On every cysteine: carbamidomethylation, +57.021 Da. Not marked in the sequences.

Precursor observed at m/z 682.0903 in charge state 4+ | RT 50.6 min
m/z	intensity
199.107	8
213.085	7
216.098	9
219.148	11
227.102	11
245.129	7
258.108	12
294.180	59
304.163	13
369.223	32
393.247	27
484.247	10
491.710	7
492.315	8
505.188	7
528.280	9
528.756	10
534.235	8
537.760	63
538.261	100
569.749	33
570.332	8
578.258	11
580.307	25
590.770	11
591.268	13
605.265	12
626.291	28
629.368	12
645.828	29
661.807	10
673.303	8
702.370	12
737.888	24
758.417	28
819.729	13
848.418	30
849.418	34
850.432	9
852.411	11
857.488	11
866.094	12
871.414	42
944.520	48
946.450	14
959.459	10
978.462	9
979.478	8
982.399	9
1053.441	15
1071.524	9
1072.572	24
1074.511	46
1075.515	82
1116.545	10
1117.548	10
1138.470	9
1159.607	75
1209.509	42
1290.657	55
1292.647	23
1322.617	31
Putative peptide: IGVNAEHSWADAAIMSQSVEHVVFK (99%)
Mass error: -0.3 ppm
Matched intensity: 46%
Protein: carnitine O-palmitoyltransferase (NEZAVI_LOCUS5582, A0A9P0EBS8)
Residues: 463-487
Observed mass: 2724.332 Da
Order taken from the database: V3-E6, H7-D11, F24-K25
Peaks accounted for: internal SQ 216.098, internal IM 245.129, internal ADA 258.108, y(2) 294.180, y(3) 393.247, y(4) 492.315, y(9)-NH3++ 528.280, y(10)++ 580.307, b(11)++ 590.770, b(11)++ M+1 591.268, b(12)++ 626.291, y(5) 629.368, y(11)++ 645.828, b(13)++ 661.807, y(12)++ 702.370, y(13)++ 737.888, y(6) 758.417, y(23)+++ 852.411, y(7) 857.488, y(24)+++ 871.414, y(8) 944.520, y(19)++ 1071.524, y(9) 1072.572, y(10) 1159.607, y(11) 1290.657, b(13) 1322.617
Likely co-fragmented peptide: FVGLMSMIDPPR [z=2] - b(3) 304.163, y(3) 369.223, y(4) 484.247, y(8) 946.450, y(10) 1116.545

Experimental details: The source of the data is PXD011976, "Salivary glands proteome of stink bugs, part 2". Species: Nezara viridula. Conditions of this sample: material: salivary glands; sex and stage: mature female; extract: soluble protein extract, trypsin digest. The protease here was trypsin. Data acquired on Q Exactive Plus.